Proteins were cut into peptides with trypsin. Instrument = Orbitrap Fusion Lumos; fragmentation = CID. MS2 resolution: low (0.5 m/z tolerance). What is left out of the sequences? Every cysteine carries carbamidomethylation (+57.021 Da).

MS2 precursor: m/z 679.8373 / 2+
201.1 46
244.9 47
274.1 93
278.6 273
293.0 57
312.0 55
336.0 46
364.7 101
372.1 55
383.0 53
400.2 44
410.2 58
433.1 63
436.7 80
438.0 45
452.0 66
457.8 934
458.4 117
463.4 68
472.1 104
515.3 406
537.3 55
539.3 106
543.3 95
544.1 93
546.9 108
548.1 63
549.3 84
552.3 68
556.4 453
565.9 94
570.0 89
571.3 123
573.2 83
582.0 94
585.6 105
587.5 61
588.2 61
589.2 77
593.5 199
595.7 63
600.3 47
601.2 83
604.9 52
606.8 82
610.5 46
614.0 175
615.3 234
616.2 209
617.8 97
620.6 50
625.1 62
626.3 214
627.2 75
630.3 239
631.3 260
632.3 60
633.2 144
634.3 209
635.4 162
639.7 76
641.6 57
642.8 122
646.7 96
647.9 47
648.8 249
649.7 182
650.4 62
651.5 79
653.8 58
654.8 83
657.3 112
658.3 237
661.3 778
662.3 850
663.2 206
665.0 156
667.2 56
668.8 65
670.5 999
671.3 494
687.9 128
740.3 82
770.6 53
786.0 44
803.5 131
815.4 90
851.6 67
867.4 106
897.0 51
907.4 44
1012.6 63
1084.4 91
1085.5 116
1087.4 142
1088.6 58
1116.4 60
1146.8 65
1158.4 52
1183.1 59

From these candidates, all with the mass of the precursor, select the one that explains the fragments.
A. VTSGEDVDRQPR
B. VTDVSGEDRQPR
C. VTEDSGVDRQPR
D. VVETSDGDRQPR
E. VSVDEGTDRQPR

C, sequence VTEDSGVDRQPR. Matched b and y ions per candidate: 12 for A, 10 for B, 14 for C, 10 for D and 10 for E.

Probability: 99%
Fragment assignments: 400.2 = y3, 556.4 = y4, 457.8 = y8^2, 515.3 = y9^2, 1158.4 = y10, 630.3 = y11^2, 201.1 = b2, 589.2 = b6, 803.5 = b8, 1087.4 = b10, 539.3 = y4-NH3, 312.0 = b3-H2O, 571.3 = b6-H2O, 670.5 = prec-H2O^2, 1088.6 = b10 iso1